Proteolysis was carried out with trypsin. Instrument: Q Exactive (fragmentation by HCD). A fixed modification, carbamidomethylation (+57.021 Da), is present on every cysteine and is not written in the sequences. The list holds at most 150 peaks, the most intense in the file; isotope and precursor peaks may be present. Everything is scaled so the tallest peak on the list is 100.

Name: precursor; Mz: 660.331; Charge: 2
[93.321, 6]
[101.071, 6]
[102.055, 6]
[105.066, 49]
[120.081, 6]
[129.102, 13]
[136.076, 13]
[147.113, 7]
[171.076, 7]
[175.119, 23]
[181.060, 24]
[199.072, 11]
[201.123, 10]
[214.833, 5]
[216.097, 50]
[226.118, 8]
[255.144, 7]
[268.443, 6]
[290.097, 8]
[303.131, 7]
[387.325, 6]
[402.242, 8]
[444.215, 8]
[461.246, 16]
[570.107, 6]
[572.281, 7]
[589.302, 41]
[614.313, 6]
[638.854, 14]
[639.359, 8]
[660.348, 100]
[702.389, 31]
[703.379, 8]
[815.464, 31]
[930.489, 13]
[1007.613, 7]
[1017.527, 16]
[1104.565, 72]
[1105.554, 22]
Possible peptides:
1) SQSSDLIQSAQR: 99%
Elemental formula: C52H90N18O22
Cleavages seen: 8 of 11
Observed mass: 1318.647 Da
What each peak is:
175.119,y1
461.246,y4
589.302,y5
702.389,y6
815.464,y7
930.489,y8
1017.527,y9
1104.565,y10
216.097,b2
303.131,b3
444.215,y4-NH3
572.281,y5-NH3
199.072,b2-NH3
290.097,internal SSD
101.071,imm Q